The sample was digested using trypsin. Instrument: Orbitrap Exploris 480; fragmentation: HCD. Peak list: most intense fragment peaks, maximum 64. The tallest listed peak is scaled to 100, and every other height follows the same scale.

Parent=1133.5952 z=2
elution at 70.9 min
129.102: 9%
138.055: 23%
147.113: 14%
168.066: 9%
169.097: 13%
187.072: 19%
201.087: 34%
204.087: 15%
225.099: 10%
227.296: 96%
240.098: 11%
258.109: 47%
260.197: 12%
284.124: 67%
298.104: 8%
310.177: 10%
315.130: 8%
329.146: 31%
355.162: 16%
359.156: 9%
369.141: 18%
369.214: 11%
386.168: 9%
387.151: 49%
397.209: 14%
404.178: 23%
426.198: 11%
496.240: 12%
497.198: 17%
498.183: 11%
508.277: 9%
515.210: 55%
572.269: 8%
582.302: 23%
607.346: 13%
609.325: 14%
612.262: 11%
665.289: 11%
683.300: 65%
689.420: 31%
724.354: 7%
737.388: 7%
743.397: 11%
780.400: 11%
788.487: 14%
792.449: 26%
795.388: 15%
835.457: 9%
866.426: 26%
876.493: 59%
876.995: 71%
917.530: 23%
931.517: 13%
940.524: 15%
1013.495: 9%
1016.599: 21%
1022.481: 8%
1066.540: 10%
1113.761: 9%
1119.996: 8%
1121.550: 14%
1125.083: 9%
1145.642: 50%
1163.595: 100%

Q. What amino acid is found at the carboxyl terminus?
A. Lysine [K].

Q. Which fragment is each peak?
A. y1 at 147.113; y2 at 260.197; y7 at 689.420; y8 at 788.487; y9 at 917.530; y10 at 1016.599; y11 at 1145.642; y15^2 at 792.449; y17^2 at 876.493; y18^2 at 940.524; b2 at 187.072; b3 at 258.109; b4 at 387.151; b5 at 515.210; b6 at 612.262; b7 at 683.300; b10 at 1022.481; b11 at 1121.550; y1-H2O at 129.102; y18-H2O^2 at 931.517; b3-H2O at 240.098; b4-H2O at 369.141; b5-H2O at 497.198; b5-NH3 at 498.183; b7-H2O at 665.289; a4 at 359.156; prec-NH3^2 at 1125.083; int. PA at 169.097; int. EA at 201.087; int. AEQ at 329.146; int. EQP at 355.162; int. AEQP at 426.198; int. PAPEL at 508.277; int. PAPELV at 607.346; y17^2 iso1 at 876.995

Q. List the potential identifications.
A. GEAEQPAPELVEVEVGSTALLK, probability 0.99